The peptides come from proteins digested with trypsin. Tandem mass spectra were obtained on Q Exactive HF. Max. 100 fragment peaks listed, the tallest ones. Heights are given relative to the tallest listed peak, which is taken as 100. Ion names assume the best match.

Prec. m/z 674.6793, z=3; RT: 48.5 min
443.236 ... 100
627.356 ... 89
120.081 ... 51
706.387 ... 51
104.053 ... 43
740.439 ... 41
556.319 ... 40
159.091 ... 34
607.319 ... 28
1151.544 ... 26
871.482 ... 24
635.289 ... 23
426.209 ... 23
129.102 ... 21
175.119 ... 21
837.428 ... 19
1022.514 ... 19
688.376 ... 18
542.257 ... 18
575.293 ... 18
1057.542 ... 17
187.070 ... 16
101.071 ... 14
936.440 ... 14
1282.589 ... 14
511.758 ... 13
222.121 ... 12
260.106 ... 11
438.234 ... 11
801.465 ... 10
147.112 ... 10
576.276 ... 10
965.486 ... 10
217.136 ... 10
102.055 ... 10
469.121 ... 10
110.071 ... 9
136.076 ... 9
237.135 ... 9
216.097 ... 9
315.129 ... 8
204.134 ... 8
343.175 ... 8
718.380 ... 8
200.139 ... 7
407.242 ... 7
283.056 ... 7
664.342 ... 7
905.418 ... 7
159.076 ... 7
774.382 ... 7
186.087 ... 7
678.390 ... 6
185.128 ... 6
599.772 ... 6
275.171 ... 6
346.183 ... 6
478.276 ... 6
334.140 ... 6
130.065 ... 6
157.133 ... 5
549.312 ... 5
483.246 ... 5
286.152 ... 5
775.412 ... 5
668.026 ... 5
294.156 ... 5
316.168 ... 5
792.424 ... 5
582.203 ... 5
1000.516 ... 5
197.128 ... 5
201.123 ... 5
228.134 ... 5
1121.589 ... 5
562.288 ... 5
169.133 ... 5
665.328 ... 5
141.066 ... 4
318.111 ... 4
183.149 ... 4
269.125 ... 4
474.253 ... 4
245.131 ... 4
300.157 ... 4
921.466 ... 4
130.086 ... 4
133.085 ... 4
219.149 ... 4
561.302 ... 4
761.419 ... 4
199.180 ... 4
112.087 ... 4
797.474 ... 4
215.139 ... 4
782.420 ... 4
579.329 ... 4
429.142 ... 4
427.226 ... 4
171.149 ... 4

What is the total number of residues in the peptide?
Residue count: 19.

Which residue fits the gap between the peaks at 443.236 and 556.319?
Spacing 113.083 -> leucine or isoleucine (L/I), residue mass 113.084.

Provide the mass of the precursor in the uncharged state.
Computed: 2021.016 Da. Method: (m/z − 1.00728) × 3.

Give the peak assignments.
Imm-Q at 101.071; Imm-E at 102.055; Imm-M at 104.053; Imm-H at 110.071; Imm-R-NH3 at 112.087; internal LA-CO at 157.133; internal GE-CO at 159.076; y1+ at 175.119; internal LA at 185.128; internal QG at 186.087; internal GE at 187.070; internal MI-CO at 217.136; y4++ at 222.121; b2+ at 237.135; internal MI at 245.131; internal MQ at 260.106; internal PGN at 269.125; b3+ at 294.156; internal AEV at 300.157; internal QGE at 315.129; internal MIA at 316.168; internal GEM at 318.111; y3+ at 346.183; b4+ at 407.242; y4-NH3+ at 426.209; y4+ at 443.236; b5+ at 478.276; b9++ at 483.246; b10++ at 511.758; y5+ at 556.319; b11++ at 576.276; b6+ at 607.319; y6+ at 627.356; a7+ at 678.390; b7-H2O+ at 688.376; b7+ at 706.387; y7+ at 740.439; b8+ at 837.428; y8+ at 871.482; b9+ at 965.486; y9+ at 1000.516; b10+ at 1022.514; y10+ at 1057.542; b11+ at 1151.544; b12+ at 1282.589

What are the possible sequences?
VHGLAEVMQGEMIALPGNR
Conf.: secure, 99%
Other contenders: none in contention

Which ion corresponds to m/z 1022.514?
The m/z 1022.514 peak is b10+, meaning the first 10 residues (VHGLAEVMQG), charge 1+.

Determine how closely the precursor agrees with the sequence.
A theoretical m/z of 674.6802 puts the error at -1.3 ppm.

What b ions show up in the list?
b2, b3, b4, b5, b6, b7, b8, b9, b10, b11 and b12.